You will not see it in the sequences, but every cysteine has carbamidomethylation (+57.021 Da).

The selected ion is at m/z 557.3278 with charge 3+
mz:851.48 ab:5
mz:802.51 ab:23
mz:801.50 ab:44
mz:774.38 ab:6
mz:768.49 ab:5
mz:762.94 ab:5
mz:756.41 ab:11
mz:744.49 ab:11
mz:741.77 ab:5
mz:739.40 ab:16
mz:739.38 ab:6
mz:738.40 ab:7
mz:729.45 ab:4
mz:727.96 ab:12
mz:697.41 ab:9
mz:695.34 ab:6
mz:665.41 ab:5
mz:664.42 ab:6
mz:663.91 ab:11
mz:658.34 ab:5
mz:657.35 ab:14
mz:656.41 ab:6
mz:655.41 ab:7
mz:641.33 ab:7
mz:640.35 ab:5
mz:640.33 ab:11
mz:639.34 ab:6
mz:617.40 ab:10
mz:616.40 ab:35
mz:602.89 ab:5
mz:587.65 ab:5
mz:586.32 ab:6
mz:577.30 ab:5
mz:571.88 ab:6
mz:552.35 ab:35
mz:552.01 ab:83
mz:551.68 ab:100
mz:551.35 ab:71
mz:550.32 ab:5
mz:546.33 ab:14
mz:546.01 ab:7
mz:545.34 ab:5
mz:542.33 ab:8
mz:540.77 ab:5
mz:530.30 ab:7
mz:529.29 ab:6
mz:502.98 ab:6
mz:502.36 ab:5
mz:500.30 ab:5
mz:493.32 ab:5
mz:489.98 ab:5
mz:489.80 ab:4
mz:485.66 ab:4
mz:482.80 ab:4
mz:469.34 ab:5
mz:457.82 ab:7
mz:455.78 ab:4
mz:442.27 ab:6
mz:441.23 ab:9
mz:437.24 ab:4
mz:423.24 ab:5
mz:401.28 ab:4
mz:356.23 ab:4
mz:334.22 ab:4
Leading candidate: QSKNAGAVIGKGGKNIK
Probability: 99%
Precursor error: -1.2 ppm | Explained intensity: 44% | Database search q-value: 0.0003 | Protein match: Heterogeneous nuclear ribonucleoprotein K (HNRNPK, P61978) | Neutral mass: 1668.962 Da | Peptide ends: one end was not made by the enzyme | Order not shown by the fragments: Q1-S2, N4-A5, K14-K17
Peak labels: 401.28 y8(2+), 441.23 b4-NH3, 457.82 y9(2+), 502.36 y4, 529.29 b5, 551.68 precursor-H2O(3+), 586.32 b6, 616.40 y6, 617.40 y6+i, 639.34 b7-H2O, 657.35 b7, 658.34 b7+i, 663.91 y14(2+), 727.96 y15(2+), 739.40 b8-NH3, 744.49 y7, 756.41 b8, 801.50 y8, 802.51 y8+i

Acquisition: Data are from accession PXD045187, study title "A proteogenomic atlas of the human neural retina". Species of origin: Homo sapiens. Conditions of this sample: material: neural retina; clinical group: healthy (no visual impairment). Enzymatic digestion was performed using chymotrypsin. MS/MS acquired on timsTOF Pro 2. Low-resolution MS/MS; allow 0.5 m/z on fragment masses.